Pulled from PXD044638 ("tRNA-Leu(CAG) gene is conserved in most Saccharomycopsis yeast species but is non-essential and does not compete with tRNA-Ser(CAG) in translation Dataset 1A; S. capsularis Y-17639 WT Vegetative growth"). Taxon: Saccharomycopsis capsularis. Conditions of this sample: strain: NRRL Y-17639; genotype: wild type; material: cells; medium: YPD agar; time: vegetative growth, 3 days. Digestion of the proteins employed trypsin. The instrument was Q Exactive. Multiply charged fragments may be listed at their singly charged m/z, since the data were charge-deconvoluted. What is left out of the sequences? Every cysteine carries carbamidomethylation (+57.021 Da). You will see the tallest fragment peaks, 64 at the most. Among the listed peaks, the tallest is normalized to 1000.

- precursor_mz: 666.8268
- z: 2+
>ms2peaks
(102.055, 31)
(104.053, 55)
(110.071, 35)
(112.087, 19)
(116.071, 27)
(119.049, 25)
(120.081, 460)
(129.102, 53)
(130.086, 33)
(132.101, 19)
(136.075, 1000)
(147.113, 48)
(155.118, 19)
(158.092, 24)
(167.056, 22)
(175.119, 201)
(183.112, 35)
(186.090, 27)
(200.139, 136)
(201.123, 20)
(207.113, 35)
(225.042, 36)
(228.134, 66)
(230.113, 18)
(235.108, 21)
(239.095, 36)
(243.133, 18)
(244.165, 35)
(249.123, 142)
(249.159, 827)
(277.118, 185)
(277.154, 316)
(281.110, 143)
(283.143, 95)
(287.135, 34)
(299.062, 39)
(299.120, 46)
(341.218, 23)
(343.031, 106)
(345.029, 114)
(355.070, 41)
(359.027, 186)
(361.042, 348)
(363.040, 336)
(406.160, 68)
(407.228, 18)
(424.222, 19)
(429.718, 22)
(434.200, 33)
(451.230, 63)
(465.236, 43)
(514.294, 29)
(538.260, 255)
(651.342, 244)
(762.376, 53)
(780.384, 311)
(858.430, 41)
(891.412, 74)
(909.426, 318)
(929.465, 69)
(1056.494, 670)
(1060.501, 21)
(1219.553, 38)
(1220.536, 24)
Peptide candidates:
#1 LYFEELSFER (0.99)
PTMs: none
Elemental formula: C63H89N13O19
Calculated mass: 1331.6398 Da
Precursor mass error: -0.5 ppm
Intensity explained: 69%
Bonds covered: 8 of 9
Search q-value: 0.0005
Protein match: Carbamoyl phosphate synthase arginine-specific large chain (DASC09_018130, A0AAV5QI21)
Identified fragments: y1 +R (175.119) | y3 +FE (451.230) | y4 +S (538.260) | y5 +L (651.342) | y6 +E (780.384) | y7 +E (909.426) | y8 +F (1056.494) | y9 +Y (1219.553) | b2 +LY (277.154) | b3 +F (424.222) | y1-NH3 (158.092) | y2-NH3 (287.135) | y3-NH3 (434.200) | y6-H2O (762.376) | y7-H2O (891.412) | a2 (249.159) | int LS-H2O (183.112) | int LS (201.123) | int SF-CO (207.113) | int SF (235.108) | int EL (243.133) | int FE-CO (249.123) | int FE (277.118) | int FEE (406.160) | imm(E) (102.055) | imm(R-NH3) (112.087) | imm(F) (120.081) | imm(Y) (136.075)